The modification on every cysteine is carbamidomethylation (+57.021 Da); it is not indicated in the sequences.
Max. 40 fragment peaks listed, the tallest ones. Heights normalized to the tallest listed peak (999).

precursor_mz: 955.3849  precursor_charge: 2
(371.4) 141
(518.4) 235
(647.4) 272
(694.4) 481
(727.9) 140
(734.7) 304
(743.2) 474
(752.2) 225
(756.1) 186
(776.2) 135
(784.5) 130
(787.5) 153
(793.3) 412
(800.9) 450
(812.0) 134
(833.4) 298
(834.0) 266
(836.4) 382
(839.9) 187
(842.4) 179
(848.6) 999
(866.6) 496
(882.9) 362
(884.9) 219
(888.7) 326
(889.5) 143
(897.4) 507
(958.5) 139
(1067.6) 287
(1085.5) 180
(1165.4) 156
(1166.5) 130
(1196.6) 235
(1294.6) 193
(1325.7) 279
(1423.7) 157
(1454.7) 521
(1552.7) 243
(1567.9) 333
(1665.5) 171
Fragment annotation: 518.4: y4, 647.4: y5, 776.2: y6, 1325.7: y10, 743.2: y11 2+, 800.9: y12 2+, 371.4: y3-H2O, 958.5: y8-H3PO4, 694.4: y11-H3PO4 2+, 787.5: y13-H3PO4 2+, 1165.4: b10-H3PO4, 1294.6: b11-H3PO4, 1423.7: b12-H3PO4, 1552.7: b13-H3PO4, 833.4: b14-H3PO4 2+, 836.4: y13 2+ or b7-H2O, 1166.5: b10-H3PO4 13C
Proposed peptide: AS(ph)ADCLRS(ph)LEEEELK
Chance of being right: 99%
Mods: phosphorylation on S2 and phosphorylation on S8
Calculated monoisotopic mass: 1908.7577 Da
Share of listed intensity explained: 38%
Bonds covered: 6 of 14

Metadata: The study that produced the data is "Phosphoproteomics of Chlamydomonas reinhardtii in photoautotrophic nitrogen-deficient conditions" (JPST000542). The sample: organism: Chlamydomonas reinhardtii; material: cells; genotype: wild type; medium: photoautotrophic, nitrogen-deficient, air with 5% CO2. Proteins were subjected to digestion with trypsin. Data were collected on LTQ Orbitrap. Low-resolution MS/MS; allow 0.5 m/z on fragment masses.